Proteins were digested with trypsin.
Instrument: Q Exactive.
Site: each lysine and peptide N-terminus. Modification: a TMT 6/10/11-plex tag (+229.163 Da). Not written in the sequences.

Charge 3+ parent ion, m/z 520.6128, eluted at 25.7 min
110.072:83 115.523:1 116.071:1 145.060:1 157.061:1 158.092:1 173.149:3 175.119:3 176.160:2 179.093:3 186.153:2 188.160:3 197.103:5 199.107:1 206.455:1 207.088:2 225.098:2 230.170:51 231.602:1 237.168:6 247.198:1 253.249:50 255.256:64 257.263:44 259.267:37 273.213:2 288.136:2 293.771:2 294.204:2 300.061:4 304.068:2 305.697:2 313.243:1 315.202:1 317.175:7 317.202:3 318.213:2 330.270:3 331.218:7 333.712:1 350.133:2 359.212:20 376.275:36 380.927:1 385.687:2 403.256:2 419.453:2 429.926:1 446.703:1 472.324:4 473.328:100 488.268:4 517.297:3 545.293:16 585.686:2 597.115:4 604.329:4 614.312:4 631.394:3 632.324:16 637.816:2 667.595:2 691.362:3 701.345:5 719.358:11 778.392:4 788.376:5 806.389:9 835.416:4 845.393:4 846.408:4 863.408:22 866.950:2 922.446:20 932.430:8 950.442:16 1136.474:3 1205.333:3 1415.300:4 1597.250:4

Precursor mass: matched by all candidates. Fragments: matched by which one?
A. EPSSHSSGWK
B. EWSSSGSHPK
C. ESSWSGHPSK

Select B (EWSSSGSHPK). Ion types: b and y; matched: 2 for A, 11 for B and 5 for C.

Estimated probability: 0.99
Annotated peaks: 110.07 imm. H, 145.06 internal SG, 197.10 internal SH-CO, 207.09 internal SH-H2O, 225.10 internal SH, 230.17 intact tag, 237.17 y2 2+, 305.70 y3 2+, 331.22 a1, 359.21 b1, 376.28 y1, 473.33 y2, 517.30 a2, 545.29 b2, 604.33 a3, 614.31 b3-H2O, 632.32 b3, 691.36 a4, 701.35 b4-H2O, 719.36 b4, 778.39 a5, 788.38 b5-H2O, 806.39 b5, 835.42 a6, 845.39 b6-H2O, 863.41 b6, 922.45 a7, 932.43 b7-H2O, 950.44 b7